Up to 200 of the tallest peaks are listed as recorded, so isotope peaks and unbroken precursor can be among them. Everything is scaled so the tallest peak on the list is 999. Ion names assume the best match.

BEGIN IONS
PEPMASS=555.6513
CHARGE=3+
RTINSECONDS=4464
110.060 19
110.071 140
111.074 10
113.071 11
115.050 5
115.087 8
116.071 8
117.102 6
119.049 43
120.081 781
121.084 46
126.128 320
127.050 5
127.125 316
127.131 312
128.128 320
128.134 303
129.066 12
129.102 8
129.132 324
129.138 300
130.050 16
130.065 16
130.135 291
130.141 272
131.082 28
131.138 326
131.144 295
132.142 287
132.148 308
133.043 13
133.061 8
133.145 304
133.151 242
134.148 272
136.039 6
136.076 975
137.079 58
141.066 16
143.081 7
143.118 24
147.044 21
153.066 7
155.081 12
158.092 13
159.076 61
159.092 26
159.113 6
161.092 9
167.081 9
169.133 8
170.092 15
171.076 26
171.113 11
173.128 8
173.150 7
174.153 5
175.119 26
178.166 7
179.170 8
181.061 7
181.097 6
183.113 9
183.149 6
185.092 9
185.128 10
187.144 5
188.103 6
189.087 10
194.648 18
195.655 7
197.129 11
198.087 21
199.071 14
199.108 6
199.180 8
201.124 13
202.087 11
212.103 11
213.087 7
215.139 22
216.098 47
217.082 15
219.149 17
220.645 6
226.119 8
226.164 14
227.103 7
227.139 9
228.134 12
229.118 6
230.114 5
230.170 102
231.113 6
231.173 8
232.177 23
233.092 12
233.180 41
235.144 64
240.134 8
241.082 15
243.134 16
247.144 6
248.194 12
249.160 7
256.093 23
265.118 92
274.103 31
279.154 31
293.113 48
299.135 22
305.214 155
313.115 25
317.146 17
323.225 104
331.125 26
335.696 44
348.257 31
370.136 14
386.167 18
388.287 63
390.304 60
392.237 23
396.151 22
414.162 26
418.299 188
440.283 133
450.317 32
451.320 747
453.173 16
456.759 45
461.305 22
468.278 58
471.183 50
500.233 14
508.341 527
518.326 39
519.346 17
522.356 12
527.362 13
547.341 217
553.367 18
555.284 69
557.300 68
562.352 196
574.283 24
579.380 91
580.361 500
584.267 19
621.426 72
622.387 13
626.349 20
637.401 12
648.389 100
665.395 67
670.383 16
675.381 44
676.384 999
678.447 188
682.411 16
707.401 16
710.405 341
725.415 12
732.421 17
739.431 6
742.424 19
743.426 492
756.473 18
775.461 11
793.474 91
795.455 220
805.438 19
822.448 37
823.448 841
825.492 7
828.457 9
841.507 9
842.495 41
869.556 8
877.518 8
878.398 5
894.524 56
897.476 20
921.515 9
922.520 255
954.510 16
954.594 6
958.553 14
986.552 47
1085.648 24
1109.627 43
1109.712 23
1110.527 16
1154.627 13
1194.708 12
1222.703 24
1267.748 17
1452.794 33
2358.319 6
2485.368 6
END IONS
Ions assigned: 451.320 -> y1; 226.164 -> y1^2+; 580.361 -> y2; 743.426 -> y3; 842.495 -> y4; 418.299 -> b1; 547.341 -> b2; 676.384 -> b3; 823.448 -> b4; 922.520 -> b5; 562.352 -> y2-H2O; 725.415 -> y3-H2O; 805.438 -> b4-H2O; 390.304 -> a1; 519.346 -> a2; 648.389 -> a3; 795.455 -> a4; 894.524 -> a5; 219.149 -> int FV-CO; 247.144 -> int FV; 265.118 -> int YE-CO; 293.113 -> int YE; 120.081 -> imm F; 136.076 -> imm Y; 305.214 -> intact tag; 126.128 -> tag reporter; 127.125 -> tag reporter; 127.131 -> tag reporter; 128.128 -> tag reporter; 128.134 -> tag reporter; 129.132 -> tag reporter; 129.138 -> tag reporter; 130.135 -> tag reporter; 130.141 -> tag reporter; 131.138 -> tag reporter; 131.144 -> tag reporter; 132.142 -> tag reporter; 132.148 -> tag reporter; 133.145 -> tag reporter; 133.151 -> tag reporter; 134.148 -> tag reporter; 121.084 -> imm F 13C; 137.079 -> imm Y 13C
Best candidate: (tmtpro)-IEEFVYEK(tmtpro)
Est. probability: 0.99
Formula: C66[13C]14H123N11[15N]4O22
Neutral mass: 1663.932 Da

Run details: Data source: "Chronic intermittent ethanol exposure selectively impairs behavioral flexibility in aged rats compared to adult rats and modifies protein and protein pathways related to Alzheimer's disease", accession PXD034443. The origin of the sample is Rattus norvegicus. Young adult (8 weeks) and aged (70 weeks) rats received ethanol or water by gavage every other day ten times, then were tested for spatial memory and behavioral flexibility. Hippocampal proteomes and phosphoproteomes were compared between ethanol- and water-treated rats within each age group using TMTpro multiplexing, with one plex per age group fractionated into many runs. The sample: material: hippocampus; time: young adult (8 weeks old at start); tmt mix: ethanol gavage and water gavage rats; fraction: 23. The protease here was trypsin. Tandem mass spectra were obtained on Q Exactive HF.